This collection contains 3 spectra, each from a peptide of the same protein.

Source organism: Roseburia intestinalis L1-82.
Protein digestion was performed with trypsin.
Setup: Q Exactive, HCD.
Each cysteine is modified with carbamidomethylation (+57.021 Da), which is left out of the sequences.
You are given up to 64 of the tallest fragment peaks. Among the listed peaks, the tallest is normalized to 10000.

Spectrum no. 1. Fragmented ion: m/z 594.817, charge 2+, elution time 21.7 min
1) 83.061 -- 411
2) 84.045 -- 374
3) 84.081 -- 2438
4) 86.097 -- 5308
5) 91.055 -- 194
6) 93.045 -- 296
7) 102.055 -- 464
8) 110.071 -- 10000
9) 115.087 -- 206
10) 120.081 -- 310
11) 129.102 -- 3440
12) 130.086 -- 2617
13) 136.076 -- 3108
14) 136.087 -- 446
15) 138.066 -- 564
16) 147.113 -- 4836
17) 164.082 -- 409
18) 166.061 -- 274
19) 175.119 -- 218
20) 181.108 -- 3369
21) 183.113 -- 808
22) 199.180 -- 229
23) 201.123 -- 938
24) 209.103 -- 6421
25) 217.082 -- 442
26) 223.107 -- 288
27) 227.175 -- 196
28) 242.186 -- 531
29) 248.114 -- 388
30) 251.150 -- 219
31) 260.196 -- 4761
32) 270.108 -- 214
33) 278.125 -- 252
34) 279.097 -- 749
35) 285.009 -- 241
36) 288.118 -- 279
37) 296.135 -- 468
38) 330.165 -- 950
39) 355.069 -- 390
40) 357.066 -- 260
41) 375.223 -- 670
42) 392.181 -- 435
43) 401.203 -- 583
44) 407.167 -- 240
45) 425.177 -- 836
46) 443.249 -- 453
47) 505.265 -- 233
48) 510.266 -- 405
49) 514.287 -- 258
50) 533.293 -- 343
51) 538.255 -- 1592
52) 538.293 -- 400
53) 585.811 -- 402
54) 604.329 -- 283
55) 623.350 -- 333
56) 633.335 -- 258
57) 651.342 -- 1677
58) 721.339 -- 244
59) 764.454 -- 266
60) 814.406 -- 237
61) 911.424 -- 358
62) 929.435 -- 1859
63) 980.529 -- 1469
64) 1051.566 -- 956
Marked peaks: 147.113 = y1; 260.196 = y2; 375.223 = y3; 764.454 = y6; 980.529 = y8; 1051.566 = y9; 209.103 = b2; 296.135 = b3; 425.177 = b4; 538.255 = b5; 651.342 = b6; 814.406 = b7; 929.435 = b8; 129.102 = y1-18; 130.086 = y1-17; 242.186 = y2-18; 278.125 = b3-18; 407.167 = b4-18; 633.335 = b6-18; 911.424 = b8-18; 181.108 = a2; 510.266 = a5; 623.350 = a6; 585.811 = precursor-18^2; 199.180 = int LI-28; 217.082 = int SE; 227.175 = int LI; 270.108 = int ASE-18; 279.097 = int YD; 288.118 = int ASE; 330.165 = int SEL; 392.181 = int IYD; 401.203 = int ASEL; 443.249 = int SELI; 505.265 = int LIYD; 84.045 = immonium E-18; 84.081 = immonium K-17; 86.097 = immonium L/I; 102.055 = immonium E; 110.071 = immonium H; 136.076 = immonium Y
Candidate sequences:
  HASELIYDIK, probability 99%

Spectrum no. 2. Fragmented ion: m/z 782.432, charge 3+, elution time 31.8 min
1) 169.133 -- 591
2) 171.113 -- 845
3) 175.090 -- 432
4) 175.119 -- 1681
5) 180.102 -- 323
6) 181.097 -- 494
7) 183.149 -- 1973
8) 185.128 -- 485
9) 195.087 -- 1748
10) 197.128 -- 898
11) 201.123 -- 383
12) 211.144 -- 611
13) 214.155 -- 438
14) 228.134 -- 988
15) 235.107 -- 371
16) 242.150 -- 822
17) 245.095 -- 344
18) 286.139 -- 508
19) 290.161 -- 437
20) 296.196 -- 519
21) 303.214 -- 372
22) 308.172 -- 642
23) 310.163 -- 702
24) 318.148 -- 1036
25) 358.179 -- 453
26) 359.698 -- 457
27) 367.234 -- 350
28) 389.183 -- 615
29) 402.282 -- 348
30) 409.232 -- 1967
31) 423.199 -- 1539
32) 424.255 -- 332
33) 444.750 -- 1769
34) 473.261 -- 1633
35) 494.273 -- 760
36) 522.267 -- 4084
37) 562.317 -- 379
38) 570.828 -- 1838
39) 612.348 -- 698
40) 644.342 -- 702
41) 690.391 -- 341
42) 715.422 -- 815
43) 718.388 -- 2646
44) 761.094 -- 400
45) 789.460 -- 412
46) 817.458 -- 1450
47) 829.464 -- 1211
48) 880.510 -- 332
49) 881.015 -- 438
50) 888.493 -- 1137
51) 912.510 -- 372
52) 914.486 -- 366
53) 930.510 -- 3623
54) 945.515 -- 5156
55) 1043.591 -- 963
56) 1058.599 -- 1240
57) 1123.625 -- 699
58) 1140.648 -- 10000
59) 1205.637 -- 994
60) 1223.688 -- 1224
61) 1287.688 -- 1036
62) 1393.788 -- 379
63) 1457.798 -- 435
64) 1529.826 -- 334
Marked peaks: 175.119 = y1; 303.214 = y2; 402.282 = y3; 715.422 = y6; 829.464 = y7; 930.510 = y8; 1043.591 = y9; 1140.648 = y10; 570.828 = y10^2; 1287.688 = y11; 644.342 = y11^2; 1457.798 = y13; 912.510 = y17^2; 195.087 = b2; 308.172 = b3; 423.199 = b4; 522.267 = b5; 310.163 = b6^2; 718.388 = b7; 359.698 = b7^2; 817.458 = b8; 409.232 = b8^2; 888.493 = b9; 444.750 = b9^2; 945.515 = b10; 473.261 = b10^2; 1058.599 = b11; 1205.637 = b12; 1123.625 = y10-17; 562.317 = y10-17^2; 1223.688 = y11-64; 612.348 = y11-64^2; 1393.788 = y13-64; 880.510 = y17-64^2; 290.161 = b3-18; 494.273 = a5; 690.391 = a7; 789.460 = a8; 761.094 = precursor-64^3; 169.133 = int VP-28; 171.113 = int GI; 183.149 = int PI-28; 197.128 = int VP; 211.144 = int PI; 228.134 = int QV; 242.150 = int AGI; 245.095 = int M[Oxidation]P; 286.139 = int GID; 296.196 = int VPV; 318.148 = int GIM[Oxidation]; 358.179 = int IM[Oxidation]P; 367.234 = int PVVA; 389.183 = int AGIM[Oxidation]; 424.255 = int PVVAG; 881.015 = y17-64^2 iso1
Candidate sequences:
  HGIDVPVVAGIM[Oxidation]PITNANQVKR, probability 99%

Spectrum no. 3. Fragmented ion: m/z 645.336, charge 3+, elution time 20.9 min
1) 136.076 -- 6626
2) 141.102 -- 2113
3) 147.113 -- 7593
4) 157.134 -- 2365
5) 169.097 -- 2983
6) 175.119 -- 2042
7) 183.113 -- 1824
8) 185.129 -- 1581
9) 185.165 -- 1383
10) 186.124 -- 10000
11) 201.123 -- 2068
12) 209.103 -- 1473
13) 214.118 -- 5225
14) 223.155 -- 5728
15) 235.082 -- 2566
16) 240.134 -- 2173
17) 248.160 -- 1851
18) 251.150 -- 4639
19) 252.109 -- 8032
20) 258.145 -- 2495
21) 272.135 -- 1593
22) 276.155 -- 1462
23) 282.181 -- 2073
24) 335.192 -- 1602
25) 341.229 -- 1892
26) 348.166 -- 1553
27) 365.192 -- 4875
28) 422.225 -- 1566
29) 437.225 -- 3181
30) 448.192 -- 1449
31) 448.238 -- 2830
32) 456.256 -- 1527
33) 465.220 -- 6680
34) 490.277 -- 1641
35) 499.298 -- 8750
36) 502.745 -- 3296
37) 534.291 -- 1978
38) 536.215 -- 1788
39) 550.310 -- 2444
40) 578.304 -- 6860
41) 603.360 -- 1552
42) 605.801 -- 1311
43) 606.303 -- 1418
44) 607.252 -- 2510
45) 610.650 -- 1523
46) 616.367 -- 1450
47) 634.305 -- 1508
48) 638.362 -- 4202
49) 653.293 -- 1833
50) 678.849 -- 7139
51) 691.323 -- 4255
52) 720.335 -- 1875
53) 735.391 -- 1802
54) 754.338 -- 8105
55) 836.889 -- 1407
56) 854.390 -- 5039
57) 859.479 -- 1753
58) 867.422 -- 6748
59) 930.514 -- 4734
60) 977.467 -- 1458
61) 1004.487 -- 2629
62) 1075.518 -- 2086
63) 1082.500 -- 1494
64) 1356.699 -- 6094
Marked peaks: 147.113 = y1; 248.160 = y2; 335.192 = y3; 422.225 = y4; 653.293 = y6; 754.338 = y7; 867.422 = y8; 1004.487 = y9; 502.745 = y9^2; 1075.518 = y10; 1356.699 = y13; 678.849 = y13^2; 735.391 = y14^2; 214.118 = b2; 465.220 = b4; 578.304 = b5; 859.479 = b8; 930.514 = b9; 534.291 = b10^2; 448.192 = b4-17; 186.124 = a2; 437.225 = a4; 550.310 = a5; 141.102 = int PA-28; 157.134 = int AL-28; 169.097 = int PA; 185.129 = int AL; 209.103 = int AH; 223.155 = int HI-28; 251.150 = int HI; 252.109 = int NH; 282.181 = int IPA; 365.192 = int NHI; 490.277 = int PALAH; 603.360 = int PALAHL
Candidate sequences:
  NVNHIPALAHLTCASSTK, probability 99%

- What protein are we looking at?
  Methylenetetrahydrofolate reductase (metF, C7GI33).

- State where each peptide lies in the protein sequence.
  NVNHIPALAHLTCASSTK (68-85), HASELIYDIK (124-133), HGIDVPVVAGIMPITNANQVKR (194-215).

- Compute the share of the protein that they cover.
  17% of the protein: 50 of 290 residues.